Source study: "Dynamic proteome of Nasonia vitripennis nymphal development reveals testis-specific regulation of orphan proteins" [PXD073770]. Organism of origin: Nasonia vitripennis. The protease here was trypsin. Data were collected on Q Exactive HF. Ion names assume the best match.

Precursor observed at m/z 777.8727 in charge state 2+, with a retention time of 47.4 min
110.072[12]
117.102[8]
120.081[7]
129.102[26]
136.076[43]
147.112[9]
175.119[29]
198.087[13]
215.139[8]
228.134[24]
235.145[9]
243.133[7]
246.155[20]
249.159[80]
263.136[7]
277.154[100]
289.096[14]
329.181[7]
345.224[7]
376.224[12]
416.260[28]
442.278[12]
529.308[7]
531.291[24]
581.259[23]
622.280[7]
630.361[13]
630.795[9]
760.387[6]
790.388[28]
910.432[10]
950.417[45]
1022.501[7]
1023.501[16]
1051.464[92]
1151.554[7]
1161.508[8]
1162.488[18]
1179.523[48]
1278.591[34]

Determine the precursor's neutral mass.
The value is 1553.731 Da, the product of (m/z − 1.00728) and 2.

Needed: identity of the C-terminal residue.
Arginine, i.e. R.

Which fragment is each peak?
277.15 is b2 | 1051.46 is y9 | 249.16 is a2 | 1179.52 is y10 | 950.42 is y8 | 136.08 is imm. Y | 1278.59 is y11 | 175.12 is y1 | 416.26 is y4 | 790.39 is y7 | 531.29 is y5 | 228.13 is VQ internal | 581.26 is y10-H2O++ | 246.16 is y2 | 1162.49 is y10-NH3 | 630.36 is y6 | 376.22 is b3 | 235.15 is YV-CO internal | 630.80 is y11-H2O++ | 1161.51 is y10-H2O | 345.22 is y3 | 329.18 is VQT internal | 263.14 is YV internal

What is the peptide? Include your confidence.
1. IYVQTC(+57.02)C(+57.02)VDAVAR | near certain